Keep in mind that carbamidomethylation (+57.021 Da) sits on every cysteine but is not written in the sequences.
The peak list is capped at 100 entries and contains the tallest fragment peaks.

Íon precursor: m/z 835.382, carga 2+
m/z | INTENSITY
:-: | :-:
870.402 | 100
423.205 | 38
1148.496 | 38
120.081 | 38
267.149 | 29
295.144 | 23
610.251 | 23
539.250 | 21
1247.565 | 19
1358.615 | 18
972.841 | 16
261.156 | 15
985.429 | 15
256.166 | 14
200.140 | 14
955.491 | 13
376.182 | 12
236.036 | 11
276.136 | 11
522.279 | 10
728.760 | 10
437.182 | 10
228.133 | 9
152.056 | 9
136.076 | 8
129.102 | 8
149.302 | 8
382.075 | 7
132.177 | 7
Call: FFQVYDPAYYDNK
Estimated confidence: secure, 99%
Other possibilities: none in contention
Modified residues: none; Monoisotopic mass: 1668.7460 Da; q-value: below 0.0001; Measured neutral mass: 1668.749 Da; Order not shown by the fragments: P7-Y9, N12-K13
Fragment matches: F immonium = 120.081; y(1)-H2O = 129.102; Y immonium = 136.076; internal QV-CO = 200.140; internal QV = 228.133; y(2) = 261.156; a(2) = 267.149; internal FQ = 276.136; b(2) = 295.144; y(3) = 376.182; b(3) = 423.205; b(4) = 522.279; y(4) = 539.250; internal PAYYD = 610.251; y(7) = 870.402; y(8) = 985.429; y(9) = 1148.496; y(10) = 1247.565

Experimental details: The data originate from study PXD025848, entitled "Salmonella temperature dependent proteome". Species of origin: Salmonella enterica subsp. enterica serovar Typhimurium str. 14028S. The sample: strain: 14028s (NCTC 12023); genotype: wild type; material: whole cell lysate; treatment: growth temperature 20 °C; medium: LB medium. Digestion of the proteins employed trypsin. The data come from Q Exactive.